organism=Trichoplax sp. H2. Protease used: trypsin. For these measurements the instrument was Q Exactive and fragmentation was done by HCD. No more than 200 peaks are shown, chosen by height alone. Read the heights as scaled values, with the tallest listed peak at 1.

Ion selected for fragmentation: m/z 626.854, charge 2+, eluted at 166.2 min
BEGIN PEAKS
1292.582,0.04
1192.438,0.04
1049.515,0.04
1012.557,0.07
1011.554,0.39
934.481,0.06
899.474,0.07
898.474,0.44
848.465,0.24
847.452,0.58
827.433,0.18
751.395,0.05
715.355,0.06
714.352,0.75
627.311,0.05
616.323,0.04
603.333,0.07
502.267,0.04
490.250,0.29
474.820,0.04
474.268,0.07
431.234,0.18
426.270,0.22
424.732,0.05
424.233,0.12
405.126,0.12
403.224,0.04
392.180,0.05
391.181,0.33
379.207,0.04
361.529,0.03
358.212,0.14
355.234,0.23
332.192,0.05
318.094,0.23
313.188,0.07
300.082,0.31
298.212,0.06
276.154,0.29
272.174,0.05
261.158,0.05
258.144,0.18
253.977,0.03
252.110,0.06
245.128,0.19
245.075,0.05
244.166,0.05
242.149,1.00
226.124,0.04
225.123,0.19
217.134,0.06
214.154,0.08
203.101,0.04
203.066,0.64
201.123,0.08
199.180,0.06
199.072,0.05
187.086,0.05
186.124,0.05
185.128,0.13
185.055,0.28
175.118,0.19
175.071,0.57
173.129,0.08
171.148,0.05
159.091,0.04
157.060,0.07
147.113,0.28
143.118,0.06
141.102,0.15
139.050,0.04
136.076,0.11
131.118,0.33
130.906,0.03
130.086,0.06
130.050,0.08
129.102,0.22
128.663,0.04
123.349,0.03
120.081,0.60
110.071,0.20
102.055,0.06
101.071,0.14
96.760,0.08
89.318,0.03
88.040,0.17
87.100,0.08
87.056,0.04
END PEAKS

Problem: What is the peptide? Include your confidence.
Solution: IQIALPNEQAR - firm, 99%

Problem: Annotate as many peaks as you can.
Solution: 242.149 -> b2, 714.352 -> y6, 898.474 -> y8, 1011.554 -> y9, 355.234 -> b3, 426.270 -> b4, 225.123 -> b2-NH3, 175.118 -> y1, 827.433 -> y7, 101.071 -> imm Q, 214.154 -> a2, 313.188 -> internal QIA, 1012.557 -> y9 isotope, 899.474 -> y8 isotope, 298.212 -> internal IAL, 102.055 -> imm E, 715.355 -> y6 isotope, 87.056 -> imm N, 226.124 -> b2-NH3 isotope
Probably co-isolated: DSDSPFIVDEK [z=2] - 147.113 -> y1, 203.066 -> b2, 276.154 -> y2, 318.094 -> b3, 391.181 -> y3, 405.126 -> b4, 490.250 -> y4, 603.333 -> y5, 847.452 -> y7, 934.481 -> y8, 1049.515 -> y9